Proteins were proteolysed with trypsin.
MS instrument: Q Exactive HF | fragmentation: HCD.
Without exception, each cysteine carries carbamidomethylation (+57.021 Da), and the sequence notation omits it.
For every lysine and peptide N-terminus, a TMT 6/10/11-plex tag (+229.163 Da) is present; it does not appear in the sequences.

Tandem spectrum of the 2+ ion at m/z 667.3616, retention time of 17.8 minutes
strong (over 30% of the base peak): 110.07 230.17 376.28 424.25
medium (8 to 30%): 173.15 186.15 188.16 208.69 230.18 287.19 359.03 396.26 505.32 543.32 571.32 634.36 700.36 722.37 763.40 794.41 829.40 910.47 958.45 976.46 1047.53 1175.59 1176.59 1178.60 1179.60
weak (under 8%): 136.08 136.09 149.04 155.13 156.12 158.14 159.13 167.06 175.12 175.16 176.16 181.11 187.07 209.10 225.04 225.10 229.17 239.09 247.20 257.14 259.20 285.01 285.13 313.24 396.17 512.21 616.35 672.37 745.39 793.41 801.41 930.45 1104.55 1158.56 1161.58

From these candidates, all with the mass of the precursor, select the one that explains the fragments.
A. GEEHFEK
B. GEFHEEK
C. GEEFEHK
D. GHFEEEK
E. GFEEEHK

Answer: D
Matches (b and y ions) = 6 for A, 8 for B, 4 for C, 12 for D and 4 for E.

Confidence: high, 99%
Annotated peaks: 110.07: immonium H, 230.17: intact tag, 257.14: internal-HF-CO, 259.20: a1, 285.13: internal-HF, 287.19: b1, 376.28: y1, 396.26: a2, 424.25: b2, 505.32: y2, 543.32: a3, 571.32: b3, 616.35: y3-H2O, 634.36: y3, 672.37: a4, 700.36: b4, 745.39: y4-H2O, 763.40: y4, 801.41: a5, 829.40: b5, 910.47: y5, 930.45: a6, 958.45: b6, 1047.53: y6